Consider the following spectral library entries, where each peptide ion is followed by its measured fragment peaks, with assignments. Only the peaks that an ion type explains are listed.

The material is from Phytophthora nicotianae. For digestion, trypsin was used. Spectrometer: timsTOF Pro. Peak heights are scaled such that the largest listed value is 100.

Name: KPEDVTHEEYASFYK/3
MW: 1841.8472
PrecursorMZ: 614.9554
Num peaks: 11
670.345 1 b6
778.375 1 y6
907.426 2 y7
1173.518 1 y9
1386.618 2 b12
1516.686 1 b13-17
1599.688 1 y13-18
1617.681 2 y13
1696.774 1 b14
1714.758 13 y14
1842.855 100 precursor
Confidence in the match: very high